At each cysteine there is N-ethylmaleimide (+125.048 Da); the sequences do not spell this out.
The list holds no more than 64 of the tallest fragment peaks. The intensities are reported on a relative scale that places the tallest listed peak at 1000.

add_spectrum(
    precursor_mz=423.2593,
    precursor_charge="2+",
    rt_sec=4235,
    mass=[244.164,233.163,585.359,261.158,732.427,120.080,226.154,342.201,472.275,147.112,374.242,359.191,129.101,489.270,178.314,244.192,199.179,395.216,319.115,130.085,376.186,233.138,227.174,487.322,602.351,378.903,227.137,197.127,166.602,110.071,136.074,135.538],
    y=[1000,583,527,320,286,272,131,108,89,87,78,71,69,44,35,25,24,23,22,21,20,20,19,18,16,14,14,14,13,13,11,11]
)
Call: IFIIDPK (low, 50%); or LFLIDPK (low, 50%)
I/L variants: identical fragment masses.
Observed mass: 844.504 Da
What each peak is for the leading candidate: 120.080 [immonium F], 129.101 [y_1-H2O], 130.085 [y_1-NH3], 147.112 [y_1], 199.179 [int(II-CO)], 226.154 [y_2-H2O], 227.137 [y_2-NH3], 227.174 [int(II)], 233.163 [a_2], 244.164 [y_2], 261.158 [b_2], 342.201 [int(IID)], 359.191 [y_3], 374.242 [b_3], 472.275 [y_4], 487.322 [b_4], 489.270 [int(FIID)], 585.359 [y_5], 602.351 [b_5], 732.427 [y_6]

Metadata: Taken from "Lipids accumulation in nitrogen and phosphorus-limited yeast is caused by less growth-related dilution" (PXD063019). The study covers Yarrowia lipolytica and Rhodotorula toruloides. Conditions of this sample: strain: IFO0880; material: cells; method: label-free data-dependent acquisition, Orbitrap Fusion Lumos. Proteolysis was carried out with trypsin. Precursor fragmentation: HCD.